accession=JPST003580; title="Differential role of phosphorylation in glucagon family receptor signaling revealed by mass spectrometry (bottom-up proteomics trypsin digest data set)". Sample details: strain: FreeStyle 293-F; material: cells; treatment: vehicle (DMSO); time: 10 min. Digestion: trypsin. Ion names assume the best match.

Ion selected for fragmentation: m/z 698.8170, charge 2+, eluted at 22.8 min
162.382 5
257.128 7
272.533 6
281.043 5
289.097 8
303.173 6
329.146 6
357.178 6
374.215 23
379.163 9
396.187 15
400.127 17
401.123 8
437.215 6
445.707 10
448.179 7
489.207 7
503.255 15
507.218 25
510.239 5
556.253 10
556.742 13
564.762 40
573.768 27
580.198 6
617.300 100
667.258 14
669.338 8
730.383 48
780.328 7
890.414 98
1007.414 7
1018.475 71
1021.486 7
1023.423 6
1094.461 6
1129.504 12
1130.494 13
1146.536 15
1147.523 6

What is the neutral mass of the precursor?
It comes to 1395.619 Da, via (m/z − 1.00728) × 2.

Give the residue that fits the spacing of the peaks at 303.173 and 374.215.
Here the gap is 71.042, a match for alanine (A) with its residue mass of 71.037.

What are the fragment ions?
y2 303.173, y3 374.215, y4 503.255, y5 617.300, y6 730.383, y7 890.414, y7^2 445.707, y8 1018.475, y9 1146.536, y9^2 573.768, b3 379.163, b4 507.218, b5 667.258, b6 780.328, b8 1023.423, b9 1094.461, y6-NH3^2 357.178, y9-NH3 1129.504, y9-H2O^2 564.762, b4-H2O 489.207, int QC(cam) 289.097, int EAQ 329.146

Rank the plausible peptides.
SYQQC(cam)INEAQR [confident, 99%]

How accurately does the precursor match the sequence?
Since the calculated m/z is 698.8173, the error works out to -0.5 ppm.

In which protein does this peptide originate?
Coatomer subunit epsilon (COPE, O14579), residues 30 to 40.

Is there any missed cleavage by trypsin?
None were missed.

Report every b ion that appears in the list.
b3, b4, b5, b6, b8 and b9.